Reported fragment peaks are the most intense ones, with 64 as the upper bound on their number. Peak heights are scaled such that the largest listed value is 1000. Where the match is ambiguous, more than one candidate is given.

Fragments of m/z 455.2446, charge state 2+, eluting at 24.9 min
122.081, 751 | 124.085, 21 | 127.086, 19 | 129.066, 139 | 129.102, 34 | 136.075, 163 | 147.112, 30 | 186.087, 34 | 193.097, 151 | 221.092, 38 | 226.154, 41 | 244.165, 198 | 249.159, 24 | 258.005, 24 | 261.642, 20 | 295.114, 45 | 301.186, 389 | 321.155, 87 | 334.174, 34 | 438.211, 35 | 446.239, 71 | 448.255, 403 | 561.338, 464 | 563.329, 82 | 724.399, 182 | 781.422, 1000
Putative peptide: GAGYLFGPK, 99%
Elemental formula: C44H64N10O11 | Calculated mass: 908.4756 Da | Precursor mass error: -1.0 ppm | Bonds covered: 7 of 8 | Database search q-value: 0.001 | Species: Spironucleus salmonicida | Neutral mass: 908.475 Da
Peaks accounted for:
781.422  y(7)
561.338  y(5)
448.255  y(4)
301.186  y(3)
244.165  y(2)
724.399  y(6)
136.075  Imm-Y
193.097  int. GY-CO
129.066  b(2)
446.239  p-H2O++
226.154  y(2)-H2O
221.092  int. GY
129.102  y(1)-H2O
334.174  int. GYL
186.087  b(3)
147.112  y(1)

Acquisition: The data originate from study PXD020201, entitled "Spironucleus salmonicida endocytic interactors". The sample analysed here came from Spironucleus salmonicida. Conditions of this sample: extract: native anti-HA co-immunoprecipitation eluate. The digestion used trypsin. The instrument was Orbitrap Fusion Lumos.